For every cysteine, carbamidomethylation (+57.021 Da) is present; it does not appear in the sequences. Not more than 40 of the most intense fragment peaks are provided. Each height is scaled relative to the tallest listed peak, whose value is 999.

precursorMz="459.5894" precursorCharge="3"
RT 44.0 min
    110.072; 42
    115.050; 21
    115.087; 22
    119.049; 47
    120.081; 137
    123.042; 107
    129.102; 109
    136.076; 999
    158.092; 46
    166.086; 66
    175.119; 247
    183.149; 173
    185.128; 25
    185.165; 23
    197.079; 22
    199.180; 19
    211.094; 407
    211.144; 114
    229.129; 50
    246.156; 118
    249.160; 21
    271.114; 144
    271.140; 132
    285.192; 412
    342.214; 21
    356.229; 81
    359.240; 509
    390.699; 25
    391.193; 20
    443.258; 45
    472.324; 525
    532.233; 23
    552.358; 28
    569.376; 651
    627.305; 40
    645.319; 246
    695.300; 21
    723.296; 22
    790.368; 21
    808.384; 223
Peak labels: {"136.076": "immonium Y", "158.092": "y1-NH3", "175.119": "y1", "183.149": "PL-CO internal", "185.128": "IA internal", "211.144": "PL internal", "229.129": "y2-NH3", "246.156": "y2", "285.192": "y5++", "342.214": "y3-NH3", "356.229": "b2", "359.240": "y3", "443.258": "b3", "472.324": "y4", "532.233": "K[GG]SSD internal", "569.376": "y5", "627.305": "b5-H2O", "645.319": "b5", "790.368": "b6-H2O", "808.384": "b6"}
Possible peptides:
  LK[GG]SSDYPLIAR, 0.99
PTMs: a diglycine remnant of ubiquitin on K2
Formula: C61H101N17O19
Theoretical neutral mass: 1375.7460 Da
Precursor error: +0.3 ppm
Cleavages seen: 8 of 10
Protein: Ras association domain-containing protein 2 (Rassf2, Q8BMS9)
Taxon: Mus musculus
Neutral mass: 1375.746 Da
Order taken from the database: L1-K2, S4-D5

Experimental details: The sample was obtained from Mus musculus. Recorded for this sample: material: macrophages; treatment: vehicle (PBS); extract: K-ε-GG ubiquitin remnant peptide enrichment. The digestion used trypsin. Recorded with HCD fragmentation (instrument: Q Exactive).